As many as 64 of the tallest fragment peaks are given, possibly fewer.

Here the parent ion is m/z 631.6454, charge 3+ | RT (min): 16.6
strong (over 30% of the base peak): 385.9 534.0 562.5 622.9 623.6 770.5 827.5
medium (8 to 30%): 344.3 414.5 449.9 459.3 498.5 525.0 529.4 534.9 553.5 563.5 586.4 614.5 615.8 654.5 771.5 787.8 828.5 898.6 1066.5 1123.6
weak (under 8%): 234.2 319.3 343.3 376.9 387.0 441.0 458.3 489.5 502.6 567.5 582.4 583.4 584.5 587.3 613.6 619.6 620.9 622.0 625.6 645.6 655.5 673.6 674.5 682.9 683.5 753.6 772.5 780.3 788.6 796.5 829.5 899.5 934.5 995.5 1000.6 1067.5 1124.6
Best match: GERGPPGESGAAGPSGPIGSR
ID confidence: very high, 99%
Modifications: none
Chemical formula: C77H125N27O29
Error: +0.4 ppm
Species: Rattus norvegicus
Neutral mass: 1891.914 Da
Peak labels: 319.3 y3, 343.3 b3, 385.9 y8 2+, 414.5 y9 2+, 449.9 y10 2+, 498.5 b11 2+, 525.0 b12-H2O 2+, 529.4 y5, 534.0 b12 2+, 553.5 b13-H2O 2+, 562.5 b13 2+, 586.4 y6, 587.3 y6 isotope, 622.0 y14 2+, 654.5 b15 2+, 682.9 b16 2+, 770.5 y8, 771.5 y8 isotope, 780.3 b8, 787.8 b18 2+, 827.5 y9, 828.5 y9 isotope, 898.6 y10, 899.5 y10 isotope, 995.5 b11, 1066.5 b12, 1067.5 b12 isotope, 1123.6 b13, 1124.6 b13 isotope

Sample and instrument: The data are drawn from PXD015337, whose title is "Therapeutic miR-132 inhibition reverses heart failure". Source species: Rattus norvegicus. Recorded for this sample: material: neonatal rat cardiomyocytes, membrane protein fraction. Cleavage enzyme: trypsin. Acquired on Orbitrap Fusion Lumos. Fragments were measured at unit resolution, so match them within 0.5 m/z.